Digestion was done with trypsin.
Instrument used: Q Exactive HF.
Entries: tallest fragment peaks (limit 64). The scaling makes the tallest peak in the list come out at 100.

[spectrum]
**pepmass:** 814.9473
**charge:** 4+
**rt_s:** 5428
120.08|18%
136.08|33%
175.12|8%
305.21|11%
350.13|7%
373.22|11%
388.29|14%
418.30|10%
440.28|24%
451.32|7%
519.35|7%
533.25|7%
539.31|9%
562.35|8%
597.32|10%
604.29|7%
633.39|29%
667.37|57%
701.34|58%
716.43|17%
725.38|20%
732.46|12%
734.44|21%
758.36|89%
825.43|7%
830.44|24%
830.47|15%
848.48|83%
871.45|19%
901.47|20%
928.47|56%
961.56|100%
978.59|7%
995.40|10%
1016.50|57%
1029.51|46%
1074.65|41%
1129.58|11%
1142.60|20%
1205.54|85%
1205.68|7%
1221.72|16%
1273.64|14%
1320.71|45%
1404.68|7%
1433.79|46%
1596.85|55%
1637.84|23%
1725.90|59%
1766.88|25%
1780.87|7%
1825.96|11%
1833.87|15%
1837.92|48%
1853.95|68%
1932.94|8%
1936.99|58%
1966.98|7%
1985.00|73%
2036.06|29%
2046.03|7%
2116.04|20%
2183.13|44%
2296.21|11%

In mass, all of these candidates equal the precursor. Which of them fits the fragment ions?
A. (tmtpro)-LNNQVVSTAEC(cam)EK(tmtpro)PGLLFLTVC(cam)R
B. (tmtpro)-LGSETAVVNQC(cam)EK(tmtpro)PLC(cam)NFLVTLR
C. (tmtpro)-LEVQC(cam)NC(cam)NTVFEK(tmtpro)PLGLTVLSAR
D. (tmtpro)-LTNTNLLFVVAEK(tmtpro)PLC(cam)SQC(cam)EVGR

Choose D, (tmtpro)-LTNTNLLFVVAEK(tmtpro)PLC(cam)SQC(cam)EVGR. Matched b and y ion counts: 2 for A, 3 for B, 2 for C and 18 for D.

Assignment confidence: almost certain
Interpreted peaks: 120.08 imm F; 175.12 y1; 305.21 intact tag; 418.30 b1; 519.35 b2; 633.39 b3; 716.43 b4-H2O; 732.46 int. VAEK(tmtpro); 734.44 b4; 830.47 b5-H2O; 848.48 b5; 961.56 b6; 995.40 y8; 1074.65 b7; 1205.54 y10; 1221.72 b8; 1637.84 y11; 1766.88 y12; 1837.92 y13; 1936.99 y14; 2036.06 y15; 2183.13 y16; 2296.21 y17